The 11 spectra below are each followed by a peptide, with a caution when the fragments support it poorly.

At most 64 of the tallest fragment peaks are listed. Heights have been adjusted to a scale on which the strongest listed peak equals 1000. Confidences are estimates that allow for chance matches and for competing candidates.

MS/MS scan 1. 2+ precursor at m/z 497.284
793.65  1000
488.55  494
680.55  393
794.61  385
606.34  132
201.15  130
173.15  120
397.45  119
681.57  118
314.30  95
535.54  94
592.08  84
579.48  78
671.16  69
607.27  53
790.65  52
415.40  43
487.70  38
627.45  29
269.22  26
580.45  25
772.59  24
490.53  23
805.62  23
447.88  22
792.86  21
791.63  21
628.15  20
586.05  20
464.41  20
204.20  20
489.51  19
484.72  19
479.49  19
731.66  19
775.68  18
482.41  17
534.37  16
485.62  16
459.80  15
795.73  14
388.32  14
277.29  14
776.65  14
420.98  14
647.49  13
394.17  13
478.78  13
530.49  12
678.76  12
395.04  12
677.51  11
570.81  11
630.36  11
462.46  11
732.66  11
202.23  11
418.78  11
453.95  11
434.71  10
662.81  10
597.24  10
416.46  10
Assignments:
- 579.48: y5
- 680.55: y6 +T
- 793.65: y7 +L
- 201.15: b2 +SL
- 314.30: b3 +L
- 415.40: b4 +T
- 790.65: b7 +DFI
- 772.59: b7-H2O
- 173.15: a2
- 397.45: b4-H2O or y7++
- 488.55: parent-H2O++
- 416.46: b4 13C
- 580.45: y5 13C
- 681.57: y6 13C
- 791.63: b7 13C
- 794.61: y7 13C
Potential peptides:
* SLLTDFIGK - 0.99

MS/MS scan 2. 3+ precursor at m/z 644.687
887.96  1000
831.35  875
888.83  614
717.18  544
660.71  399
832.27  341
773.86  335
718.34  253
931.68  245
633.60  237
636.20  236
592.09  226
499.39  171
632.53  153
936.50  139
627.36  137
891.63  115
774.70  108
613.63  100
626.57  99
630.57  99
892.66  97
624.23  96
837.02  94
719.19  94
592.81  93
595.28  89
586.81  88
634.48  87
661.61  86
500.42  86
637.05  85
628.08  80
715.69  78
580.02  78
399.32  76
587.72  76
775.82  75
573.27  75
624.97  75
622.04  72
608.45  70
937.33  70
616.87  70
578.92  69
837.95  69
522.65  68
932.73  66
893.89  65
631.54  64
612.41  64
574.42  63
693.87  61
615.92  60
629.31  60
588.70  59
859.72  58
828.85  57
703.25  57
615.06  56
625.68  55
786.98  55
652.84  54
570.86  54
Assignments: none made
Potential peptides: no confident match

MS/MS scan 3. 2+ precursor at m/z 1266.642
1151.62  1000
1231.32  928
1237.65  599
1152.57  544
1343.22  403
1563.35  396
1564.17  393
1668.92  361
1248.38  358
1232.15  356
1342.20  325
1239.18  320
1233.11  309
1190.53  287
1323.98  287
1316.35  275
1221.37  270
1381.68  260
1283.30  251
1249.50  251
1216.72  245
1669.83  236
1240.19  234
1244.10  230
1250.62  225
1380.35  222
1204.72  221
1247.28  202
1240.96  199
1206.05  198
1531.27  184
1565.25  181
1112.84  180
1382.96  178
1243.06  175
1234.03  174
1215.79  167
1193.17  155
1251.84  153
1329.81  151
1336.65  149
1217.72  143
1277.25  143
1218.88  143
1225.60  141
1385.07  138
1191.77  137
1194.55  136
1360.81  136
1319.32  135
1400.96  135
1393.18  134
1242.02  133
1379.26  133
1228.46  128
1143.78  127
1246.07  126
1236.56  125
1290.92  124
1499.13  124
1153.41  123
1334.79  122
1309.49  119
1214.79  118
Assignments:
- 1237.65: y10
- 1381.68: b13
Potential peptides:
* SEVSVNALSFLFSEIVQYNQTR selected as M+1 - 0.30

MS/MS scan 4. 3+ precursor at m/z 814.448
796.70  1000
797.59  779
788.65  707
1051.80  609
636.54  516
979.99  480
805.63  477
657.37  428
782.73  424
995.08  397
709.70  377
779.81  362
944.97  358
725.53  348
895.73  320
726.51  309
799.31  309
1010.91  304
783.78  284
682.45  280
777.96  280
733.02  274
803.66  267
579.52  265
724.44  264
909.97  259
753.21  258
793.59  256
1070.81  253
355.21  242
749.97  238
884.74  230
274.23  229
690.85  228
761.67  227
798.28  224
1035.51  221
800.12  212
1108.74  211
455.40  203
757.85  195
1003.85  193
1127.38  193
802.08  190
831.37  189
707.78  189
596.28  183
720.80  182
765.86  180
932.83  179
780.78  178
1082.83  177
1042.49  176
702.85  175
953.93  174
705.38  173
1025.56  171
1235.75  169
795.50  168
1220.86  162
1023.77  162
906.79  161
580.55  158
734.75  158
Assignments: none made
Potential peptides: no reliable match

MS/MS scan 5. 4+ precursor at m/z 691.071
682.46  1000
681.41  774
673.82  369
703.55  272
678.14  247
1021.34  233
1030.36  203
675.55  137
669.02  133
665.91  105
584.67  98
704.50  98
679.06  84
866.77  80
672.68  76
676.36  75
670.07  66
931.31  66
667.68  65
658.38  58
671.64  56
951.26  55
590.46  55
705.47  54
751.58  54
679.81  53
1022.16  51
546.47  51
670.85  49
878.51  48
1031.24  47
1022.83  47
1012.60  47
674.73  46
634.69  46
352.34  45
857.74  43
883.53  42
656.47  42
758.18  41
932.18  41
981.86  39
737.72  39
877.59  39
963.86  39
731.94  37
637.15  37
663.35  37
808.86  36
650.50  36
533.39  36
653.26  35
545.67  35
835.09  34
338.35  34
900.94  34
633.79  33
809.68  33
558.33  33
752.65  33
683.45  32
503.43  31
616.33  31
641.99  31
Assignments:
- 658.38: y7
- 584.67: y12++
- 533.39: b6
- 590.46: b7 +G
- 883.53: b10-H2O
- 675.55: a8
- 703.55: b8 or b14-H2O++
- 1021.34: y20-H2O++ or y20-NH3++
- 1030.36: b11 or y20++
Potential peptides:
* AHGPAVGLPTEDDM[+31.9898]GNSEVGHNALGAGR - 0.40

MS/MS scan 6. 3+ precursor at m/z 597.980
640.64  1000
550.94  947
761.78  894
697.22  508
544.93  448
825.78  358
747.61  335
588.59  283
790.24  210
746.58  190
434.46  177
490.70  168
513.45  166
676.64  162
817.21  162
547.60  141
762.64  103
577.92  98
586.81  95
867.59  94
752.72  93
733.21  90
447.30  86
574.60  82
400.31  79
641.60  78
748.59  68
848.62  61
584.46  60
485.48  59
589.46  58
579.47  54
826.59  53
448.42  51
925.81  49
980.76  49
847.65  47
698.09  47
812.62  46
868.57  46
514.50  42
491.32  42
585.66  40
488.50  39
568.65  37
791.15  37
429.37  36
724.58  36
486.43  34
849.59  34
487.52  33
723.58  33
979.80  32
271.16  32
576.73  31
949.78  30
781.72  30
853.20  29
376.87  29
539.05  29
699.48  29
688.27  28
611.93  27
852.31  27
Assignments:
- 867.59: y8
- 434.46: y8++
- 980.76: y9 +I
- 490.70: y9++
- 547.60: y10++ +I
- 640.64: y12++ +AD
- 697.22: y13++ +I
- 761.78: y14++ +E
- 825.78: y15++ +Q
- 550.94: y15+++
- 574.60: y16+++ +A
- 271.16: b3 +AAQ
- 400.31: b4 +E
- 513.45: b5 +I
- 584.46: b6 +A
- 699.48: b7 +D
- 812.62: b8 +I
- 925.81: b9 +I
- 752.72: y7 or y14-H2O++
- 514.50: b5 13C
- 868.57: y8 13C
Potential peptides:
* AAQEIADIIN[+0.9840]GHINPSK - 0.85
* AAQEIADIINGHIN[+0.9840]PSK - 0.10

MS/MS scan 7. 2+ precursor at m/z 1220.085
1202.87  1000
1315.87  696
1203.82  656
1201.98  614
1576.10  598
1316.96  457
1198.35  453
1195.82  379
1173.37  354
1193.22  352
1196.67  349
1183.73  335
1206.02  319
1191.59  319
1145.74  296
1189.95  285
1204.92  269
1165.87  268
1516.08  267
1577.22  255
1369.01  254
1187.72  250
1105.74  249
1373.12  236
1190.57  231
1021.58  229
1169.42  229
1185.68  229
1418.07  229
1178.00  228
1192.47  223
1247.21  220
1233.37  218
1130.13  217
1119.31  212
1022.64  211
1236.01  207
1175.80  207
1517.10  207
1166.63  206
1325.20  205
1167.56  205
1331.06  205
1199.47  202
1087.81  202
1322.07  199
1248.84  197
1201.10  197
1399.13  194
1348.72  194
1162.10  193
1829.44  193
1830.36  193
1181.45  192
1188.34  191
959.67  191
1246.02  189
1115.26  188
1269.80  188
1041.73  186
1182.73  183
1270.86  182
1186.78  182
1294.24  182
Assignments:
- 959.67: y8
- 1145.74: y10 +DA
- 1202.87: y11 +G
- 1315.87: y12 +L
- 1516.08: y14 +SI
- 1105.74: b10-H2O
- 1203.82: y11 13C
- 1316.96: y12 13C
- 1517.10: y14 13C
Potential peptides:
* EITISTDYSILGDANTISM[+15.9949]SYK selected as M+1 - 0.45

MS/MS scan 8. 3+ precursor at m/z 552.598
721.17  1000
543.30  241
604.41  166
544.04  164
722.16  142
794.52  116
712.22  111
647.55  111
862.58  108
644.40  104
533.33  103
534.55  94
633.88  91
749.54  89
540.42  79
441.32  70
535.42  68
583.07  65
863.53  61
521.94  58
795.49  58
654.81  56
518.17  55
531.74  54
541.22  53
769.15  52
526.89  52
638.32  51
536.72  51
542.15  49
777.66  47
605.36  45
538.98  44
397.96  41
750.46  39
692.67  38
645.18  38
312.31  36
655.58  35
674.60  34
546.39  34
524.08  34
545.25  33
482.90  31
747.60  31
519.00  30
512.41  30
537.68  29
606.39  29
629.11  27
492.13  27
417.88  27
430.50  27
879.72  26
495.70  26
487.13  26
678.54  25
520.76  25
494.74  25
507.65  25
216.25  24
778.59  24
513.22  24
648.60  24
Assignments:
- 312.31: y2 +HR
- 441.32: y3 +E
- 604.41: y4 +Y
- 794.52: y5 +W[+3.9949]
- 482.90: y7++ +GI
- 647.55: y10++ +EEA
- 721.17: y11++ +F
- 216.25: b2 +SK
- 749.54: b7
- 862.58: b8 +I
- 526.89: b9++ +W[+3.9949]
- 605.36: y4 13C
- 750.46: b7 13C
- 795.49: y5 13C
- 863.53: b8 13C
Potential peptides:
* SKFEEAGIW[+3.9949]YEHR - 0.90

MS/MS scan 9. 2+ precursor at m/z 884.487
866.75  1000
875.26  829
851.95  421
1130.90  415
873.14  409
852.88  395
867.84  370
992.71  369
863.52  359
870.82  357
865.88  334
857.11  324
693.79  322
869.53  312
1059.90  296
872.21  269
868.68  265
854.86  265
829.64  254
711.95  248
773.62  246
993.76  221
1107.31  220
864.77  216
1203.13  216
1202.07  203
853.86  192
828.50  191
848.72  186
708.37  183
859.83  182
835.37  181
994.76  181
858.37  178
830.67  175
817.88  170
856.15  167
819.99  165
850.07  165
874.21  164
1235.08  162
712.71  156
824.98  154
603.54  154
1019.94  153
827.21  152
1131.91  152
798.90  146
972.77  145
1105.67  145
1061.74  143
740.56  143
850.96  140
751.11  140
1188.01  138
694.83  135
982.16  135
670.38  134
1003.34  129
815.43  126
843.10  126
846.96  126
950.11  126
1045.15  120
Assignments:
- 603.54: y5
- 773.62: y7 +GI
- 972.77: y9 +AQ
- 1059.90: y10 +S
- 1130.90: y11 +A
- 1202.07: y12 +A
- 866.75: b9
- 848.72: b9-H2O
- 875.26: parent-H2O++
- 867.84: b9 13C
- 1131.91: y11 13C
Potential peptides:
* LMLAHAASAQGISVIER selected as M+1 - 0.95

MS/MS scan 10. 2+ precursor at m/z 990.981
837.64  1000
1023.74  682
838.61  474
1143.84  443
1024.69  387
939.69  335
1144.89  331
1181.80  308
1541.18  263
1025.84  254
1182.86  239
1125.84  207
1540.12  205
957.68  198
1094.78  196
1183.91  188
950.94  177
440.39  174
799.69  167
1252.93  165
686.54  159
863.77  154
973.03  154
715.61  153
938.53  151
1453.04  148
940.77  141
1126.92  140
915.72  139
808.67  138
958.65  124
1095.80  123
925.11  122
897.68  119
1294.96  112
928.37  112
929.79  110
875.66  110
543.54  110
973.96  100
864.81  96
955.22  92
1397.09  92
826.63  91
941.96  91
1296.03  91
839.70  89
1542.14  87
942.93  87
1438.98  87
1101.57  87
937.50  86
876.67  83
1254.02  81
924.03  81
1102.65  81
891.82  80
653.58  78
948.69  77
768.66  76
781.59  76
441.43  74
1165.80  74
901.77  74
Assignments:
- 653.58: y5
- 837.64: y7 +PS
- 1023.74: y8 +W
- 1094.78: y9 +A
- 1181.80: y10 +S
- 1294.96: y11 +L
- 686.54: b6
- 799.69: b7 +L
- 957.68: b9 +SA
- 1143.84: b10 +W
- 781.59: b7-H2O
- 939.69: b9-H2O
- 1125.84: b10-H2O
- 838.61: y7 13C
- 940.77: b9-H2O 13C
- 958.65: b9 13C
- 1024.69: y8 13C
- 1095.80: y9 13C
- 1126.92: b10-H2O 13C
- 1144.89: b10 13C
- 1182.86: y10 13C
- 1296.03: y11 13C
Potential peptides:
* DQEVTLLSAWPSPYSMR selected as M+1 - 0.70
* DQEVTLLSAWPSPFSM[+15.9949]R selected as M+1 - 0.20

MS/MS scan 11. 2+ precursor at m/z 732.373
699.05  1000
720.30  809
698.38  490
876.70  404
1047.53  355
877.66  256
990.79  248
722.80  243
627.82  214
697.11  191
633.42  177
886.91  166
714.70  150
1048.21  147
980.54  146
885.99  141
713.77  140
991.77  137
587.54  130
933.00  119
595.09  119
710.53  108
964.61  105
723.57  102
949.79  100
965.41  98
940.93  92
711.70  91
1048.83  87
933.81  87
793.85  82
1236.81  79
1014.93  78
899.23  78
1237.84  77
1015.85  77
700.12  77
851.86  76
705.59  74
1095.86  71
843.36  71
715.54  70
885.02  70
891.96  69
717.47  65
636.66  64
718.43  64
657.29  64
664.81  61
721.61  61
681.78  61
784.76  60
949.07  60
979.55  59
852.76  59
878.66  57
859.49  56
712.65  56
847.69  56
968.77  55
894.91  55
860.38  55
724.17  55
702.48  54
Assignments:
- 876.70: y7
- 990.79: y8 +N
- 1236.81: y10 +DM
- 587.54: b5
- 877.66: y7 13C
- 991.77: y8 13C
Potential peptides:
* LIDMNPSQLEFR selected as M+1 - 0.40

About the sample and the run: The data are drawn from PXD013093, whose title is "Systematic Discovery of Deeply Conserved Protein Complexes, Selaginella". In terms of species, the sample is from Selaginella moellendorffii. Digest: trypsin. Spectra from Orbitrap Fusion Lumos. Low-resolution MS/MS; allow 0.5 m/z on fragment masses.